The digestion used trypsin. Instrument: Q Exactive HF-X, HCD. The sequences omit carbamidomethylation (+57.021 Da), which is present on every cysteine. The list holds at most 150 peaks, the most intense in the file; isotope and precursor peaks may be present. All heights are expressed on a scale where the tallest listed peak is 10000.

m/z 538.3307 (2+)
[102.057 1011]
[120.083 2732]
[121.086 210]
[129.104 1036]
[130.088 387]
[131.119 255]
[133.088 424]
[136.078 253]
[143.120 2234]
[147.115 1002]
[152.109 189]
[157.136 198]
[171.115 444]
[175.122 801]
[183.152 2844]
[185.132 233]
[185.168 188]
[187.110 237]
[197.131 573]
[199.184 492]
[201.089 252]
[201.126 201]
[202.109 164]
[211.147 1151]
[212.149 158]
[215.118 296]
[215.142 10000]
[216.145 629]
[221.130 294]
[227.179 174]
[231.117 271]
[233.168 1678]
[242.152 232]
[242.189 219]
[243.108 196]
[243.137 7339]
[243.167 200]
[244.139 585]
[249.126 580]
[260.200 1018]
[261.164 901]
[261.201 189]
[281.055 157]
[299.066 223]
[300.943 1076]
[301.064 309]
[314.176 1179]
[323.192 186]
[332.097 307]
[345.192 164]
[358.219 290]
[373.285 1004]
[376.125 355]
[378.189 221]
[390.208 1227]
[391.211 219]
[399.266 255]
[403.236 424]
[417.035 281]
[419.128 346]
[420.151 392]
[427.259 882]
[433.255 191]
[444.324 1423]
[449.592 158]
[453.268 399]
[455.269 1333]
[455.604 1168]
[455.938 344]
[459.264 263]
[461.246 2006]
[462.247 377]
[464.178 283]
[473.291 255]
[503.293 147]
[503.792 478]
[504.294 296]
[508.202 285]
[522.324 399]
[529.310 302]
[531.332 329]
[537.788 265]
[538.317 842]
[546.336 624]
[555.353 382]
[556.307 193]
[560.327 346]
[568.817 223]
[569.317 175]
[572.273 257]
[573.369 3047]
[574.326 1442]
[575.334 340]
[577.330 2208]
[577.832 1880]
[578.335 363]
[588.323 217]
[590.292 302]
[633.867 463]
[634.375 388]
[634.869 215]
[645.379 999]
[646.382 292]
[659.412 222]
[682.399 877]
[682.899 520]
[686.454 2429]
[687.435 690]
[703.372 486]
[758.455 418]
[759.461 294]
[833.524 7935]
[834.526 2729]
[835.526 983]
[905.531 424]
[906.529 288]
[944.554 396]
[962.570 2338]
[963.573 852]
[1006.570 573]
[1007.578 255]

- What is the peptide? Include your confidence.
  LEFIEALLK
P(correct): 99%

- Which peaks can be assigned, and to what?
  215.14 [a2] | 833.52 [y7] | 243.14 [b2] | 573.37 [y5] | 120.08 [F immonium] | 834.53 [y7 isotope] | 686.45 [y6] | 962.57 [y8] | 461.25 [int FIEA] | 233.17 [int FI-CO] | 444.32 [y4] | 390.21 [b3] | 314.18 [int IEA] | 129.10 [y1-H2O] | 260.20 [y2] | 102.06 [E immonium] | 373.29 [y3] | 147.12 [y1] | 835.53 [y7 2nd isotope] | 261.16 [int FI] | 427.26 [int IEAL] | 963.57 [y8 isotope] | 216.15 [a2 isotope] | 244.14 [b2 isotope] | 199.18 [int LL-CO] | 703.37 [b6] | 944.55 [y8-H2O] | 130.09 [y1-NH3] | 555.35 [y5-H2O] | 462.25 [int FIEA isotope] | 201.09 [int EA] | 185.13 [int AL] | 242.19 [y2-H2O] | 391.21 [b3 isotope] | 121.09 [F immonium isotope] | 157.14 [int AL-CO] | 261.20 [y2 isotope] | 227.18 [int LL] | 503.29 [b4]

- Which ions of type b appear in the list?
  b2, b3, b4 and b6.